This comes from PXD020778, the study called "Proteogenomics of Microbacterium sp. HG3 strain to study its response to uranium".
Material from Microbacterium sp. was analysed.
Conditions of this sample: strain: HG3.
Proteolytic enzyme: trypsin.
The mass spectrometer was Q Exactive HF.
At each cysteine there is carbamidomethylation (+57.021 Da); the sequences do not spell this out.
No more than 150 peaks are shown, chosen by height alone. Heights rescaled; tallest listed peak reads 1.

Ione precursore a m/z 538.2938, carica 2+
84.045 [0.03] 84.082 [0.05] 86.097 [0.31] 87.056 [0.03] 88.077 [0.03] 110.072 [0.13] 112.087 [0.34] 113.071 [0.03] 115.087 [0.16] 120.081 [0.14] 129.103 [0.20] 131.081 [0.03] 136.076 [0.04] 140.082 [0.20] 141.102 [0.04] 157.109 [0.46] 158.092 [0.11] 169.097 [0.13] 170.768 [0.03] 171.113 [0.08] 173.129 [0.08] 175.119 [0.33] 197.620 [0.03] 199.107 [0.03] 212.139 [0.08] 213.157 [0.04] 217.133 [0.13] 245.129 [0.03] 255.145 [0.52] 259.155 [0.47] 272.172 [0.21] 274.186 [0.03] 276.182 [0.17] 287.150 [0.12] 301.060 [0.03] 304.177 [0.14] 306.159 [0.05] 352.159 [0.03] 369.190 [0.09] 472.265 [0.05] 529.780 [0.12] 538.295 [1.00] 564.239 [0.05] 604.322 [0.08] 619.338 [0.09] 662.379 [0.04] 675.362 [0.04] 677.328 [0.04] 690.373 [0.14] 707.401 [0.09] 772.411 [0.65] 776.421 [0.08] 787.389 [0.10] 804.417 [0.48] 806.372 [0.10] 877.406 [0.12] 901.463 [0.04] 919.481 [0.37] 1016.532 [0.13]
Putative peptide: RFPAFANPR [near certain, 99%]
Modifications: none
Elemental formula: C50H74N16O11
Calculated monoisotopic mass: 1074.5723 Da
Share of listed intensity explained: 70%
Precursor neutral mass: 1074.573 Da
Annotation:
* 87.06 = imm N
* 112.09 = imm R-NH3
* 120.08 = imm F
* 141.10 = int PA-CO
* 157.11 = y1-H2O
* 158.09 = y1-NH3
* 169.10 = int PA
* 175.12 = y1
* 217.13 = int FP-CO
* 245.13 = int FP
* 255.15 = y2-NH3
* 272.17 = y2
* 276.18 = a2
* 287.15 = b2-NH3
* 304.18 = b2
* 369.19 = y3-NH3
* 472.27 = b4
* 529.78 = p-NH3(2+)
* 538.30 = p(2+)
* 604.32 = y5
* 619.34 = b5
* 662.38 = a6
* 675.36 = y6
* 690.37 = b6
* 772.41 = y7
* 776.42 = a7
* 787.39 = b7-NH3
* 804.42 = b7
* 901.46 = b8
* 919.48 = y8